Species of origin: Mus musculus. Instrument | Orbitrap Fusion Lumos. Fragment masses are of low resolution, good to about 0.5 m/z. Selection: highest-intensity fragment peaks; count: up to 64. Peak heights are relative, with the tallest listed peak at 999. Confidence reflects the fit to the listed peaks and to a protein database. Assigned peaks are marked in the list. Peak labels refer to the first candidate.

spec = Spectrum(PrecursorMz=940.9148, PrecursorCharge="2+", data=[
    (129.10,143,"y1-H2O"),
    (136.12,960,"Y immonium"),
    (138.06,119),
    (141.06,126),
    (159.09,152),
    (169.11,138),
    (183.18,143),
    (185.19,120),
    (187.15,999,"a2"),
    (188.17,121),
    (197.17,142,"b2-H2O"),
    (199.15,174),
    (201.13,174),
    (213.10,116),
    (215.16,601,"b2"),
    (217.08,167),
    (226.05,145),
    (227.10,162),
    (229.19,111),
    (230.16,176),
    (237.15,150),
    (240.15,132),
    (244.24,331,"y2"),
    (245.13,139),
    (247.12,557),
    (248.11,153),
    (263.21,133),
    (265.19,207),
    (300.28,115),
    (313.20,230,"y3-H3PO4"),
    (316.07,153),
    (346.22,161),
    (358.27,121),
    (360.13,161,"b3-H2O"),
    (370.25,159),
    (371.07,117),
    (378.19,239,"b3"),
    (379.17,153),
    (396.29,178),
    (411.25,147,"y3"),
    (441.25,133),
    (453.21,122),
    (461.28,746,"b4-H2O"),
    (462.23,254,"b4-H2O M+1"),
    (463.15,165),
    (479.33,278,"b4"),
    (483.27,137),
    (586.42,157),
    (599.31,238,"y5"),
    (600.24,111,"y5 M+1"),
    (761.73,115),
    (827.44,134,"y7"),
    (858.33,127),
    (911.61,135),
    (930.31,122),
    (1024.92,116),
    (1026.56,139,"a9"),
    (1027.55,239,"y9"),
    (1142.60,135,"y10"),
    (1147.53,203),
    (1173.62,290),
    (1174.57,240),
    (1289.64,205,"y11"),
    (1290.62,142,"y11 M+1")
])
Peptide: DVYTIFDAEVESTS[Phospho]PK
Conf.: 95%
PTMs: phosphorylation on S14
Theoretical neutral mass: 1879.8129 Da
Mass error: +1.2 ppm
Bond coverage: 10 of 15
Measured neutral mass: 1879.815 Da